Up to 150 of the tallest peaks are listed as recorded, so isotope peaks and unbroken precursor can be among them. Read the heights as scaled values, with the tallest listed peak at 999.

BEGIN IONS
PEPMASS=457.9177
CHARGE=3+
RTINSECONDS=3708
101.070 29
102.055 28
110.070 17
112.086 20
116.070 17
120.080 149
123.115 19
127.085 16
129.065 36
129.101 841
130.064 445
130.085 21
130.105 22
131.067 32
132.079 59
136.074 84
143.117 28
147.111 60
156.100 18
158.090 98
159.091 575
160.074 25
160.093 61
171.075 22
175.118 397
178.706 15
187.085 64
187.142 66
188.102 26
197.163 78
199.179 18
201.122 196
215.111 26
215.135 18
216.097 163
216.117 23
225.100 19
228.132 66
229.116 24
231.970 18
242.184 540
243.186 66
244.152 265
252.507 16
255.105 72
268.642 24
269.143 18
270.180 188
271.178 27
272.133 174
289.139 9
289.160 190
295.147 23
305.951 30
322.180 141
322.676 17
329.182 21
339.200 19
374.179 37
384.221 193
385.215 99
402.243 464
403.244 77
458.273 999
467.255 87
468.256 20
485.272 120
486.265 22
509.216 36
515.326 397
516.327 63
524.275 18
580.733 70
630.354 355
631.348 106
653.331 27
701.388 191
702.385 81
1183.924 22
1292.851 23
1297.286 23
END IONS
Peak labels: y1 +R = 175.118, y2 +N = 289.160, y3 +I = 402.243, y4 +I = 515.326, y5 +D = 630.354, y6 +A = 701.388, b2 +[Carbamidomethyl]-VI = 270.180, b3 +N = 384.221, b4 +T = 485.272, y1-17 = 158.090, y2-17 = 272.133, y3-17 = 385.215, b4-18 = 467.255, b5-18 = 653.331, a1 = 129.101, a2 = 242.184, internal-NT-28 = 188.102, internal-DI-28 = 201.122, internal-NT = 216.097, internal-IN = 228.132, internal-DI = 229.116, internal-INT = 329.182, immonium R-17 = 112.086, immonium W = 159.091, a1 M+1 = 130.105, immonium W M+1 = 160.093, a2 M+1 = 243.186, y3 M+1 = 403.244, b4-18 M+1 = 468.256, y4 M+1 = 516.327, y6 M+1 = 702.385
Best hit: [Carbamidomethyl]-VINTWADIINR (0.70)
Neutral mass: 1370.731 Da

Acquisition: Derived from Phaeodactylum tricornutum. Sample details: material: cells. The protease here was trypsin. Spectra from Q Exactive Plus.